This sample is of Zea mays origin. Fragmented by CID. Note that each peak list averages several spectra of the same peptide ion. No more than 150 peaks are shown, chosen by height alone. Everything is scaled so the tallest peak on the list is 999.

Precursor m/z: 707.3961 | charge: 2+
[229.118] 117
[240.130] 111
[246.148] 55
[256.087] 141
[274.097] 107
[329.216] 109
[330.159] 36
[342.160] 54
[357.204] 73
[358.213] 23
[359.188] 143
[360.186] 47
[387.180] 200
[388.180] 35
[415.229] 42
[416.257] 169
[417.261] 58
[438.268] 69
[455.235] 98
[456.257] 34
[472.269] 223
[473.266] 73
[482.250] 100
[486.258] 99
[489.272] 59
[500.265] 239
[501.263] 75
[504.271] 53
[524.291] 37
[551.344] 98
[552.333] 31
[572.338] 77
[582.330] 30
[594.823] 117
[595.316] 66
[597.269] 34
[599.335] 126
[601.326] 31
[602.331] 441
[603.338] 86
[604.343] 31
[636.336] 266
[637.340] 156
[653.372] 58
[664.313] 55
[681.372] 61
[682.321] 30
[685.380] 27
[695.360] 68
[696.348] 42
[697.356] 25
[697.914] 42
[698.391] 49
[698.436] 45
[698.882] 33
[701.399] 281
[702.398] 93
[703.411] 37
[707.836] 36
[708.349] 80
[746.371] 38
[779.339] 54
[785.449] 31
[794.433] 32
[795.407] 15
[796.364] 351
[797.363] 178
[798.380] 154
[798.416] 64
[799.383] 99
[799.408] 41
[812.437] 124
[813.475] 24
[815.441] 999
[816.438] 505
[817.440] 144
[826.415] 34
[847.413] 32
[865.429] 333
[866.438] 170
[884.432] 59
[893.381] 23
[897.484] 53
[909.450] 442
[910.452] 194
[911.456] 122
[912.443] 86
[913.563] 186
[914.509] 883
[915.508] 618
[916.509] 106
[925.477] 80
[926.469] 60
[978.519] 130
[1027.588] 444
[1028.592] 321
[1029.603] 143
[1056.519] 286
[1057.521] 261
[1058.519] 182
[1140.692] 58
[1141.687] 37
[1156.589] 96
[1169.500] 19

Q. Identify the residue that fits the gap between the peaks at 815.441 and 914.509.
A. The two peaks differ by 99.068; this matches valine (V), residue mass 99.068.

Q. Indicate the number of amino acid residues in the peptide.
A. Its length is 13 residues.

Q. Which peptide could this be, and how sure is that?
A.
1. GSELLVNVWGIAR (prob. 0.99)

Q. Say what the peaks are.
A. {"246.148": "y2", "256.087": "b3-H2O", "274.097": "b3", "330.159": "int. SEL", "359.188": "a4", "360.186": "a4 M+1", "387.180": "b4", "388.180": "b4 M+1", "416.257": "y4", "417.261": "y4 M+1", "456.257": "int. VWGI", "472.269": "a5", "473.266": "a5 M+1", "482.250": "b5-H2O", "500.265": "b5", "501.263": "b5 M+1", "599.335": "b6", "602.331": "y5", "603.338": "y5 M+1", "604.343": "y5 M+2", "695.360": "b7-H2O", "696.348": "b7-NH3", "697.356": "b7-NH3 M+1", "698.391": "p-H2O^2", "698.882": "p-NH3^2", "701.399": "y6", "702.398": "y6 M+1", "703.411": "y6 M+2", "794.433": "b8-H2O", "795.407": "b8-NH3", "798.416": "y7-NH3", "799.408": "y7-NH3 M+1", "812.437": "b8", "815.441": "y7", "816.438": "y7 M+1", "817.440": "y7 M+2", "897.484": "y8-NH3", "914.509": "y8", "915.508": "y8 M+1", "916.509": "y8 M+2", "1027.588": "y9", "1028.592": "y9 M+1", "1029.603": "y9 M+2"}

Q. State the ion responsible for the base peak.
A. m/z 815.441 is y7: the last 7 residues (NVWGIAR), charge 1+.

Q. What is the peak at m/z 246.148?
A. m/z 246.148: y2, the last 2 residues (AR), charge 1+.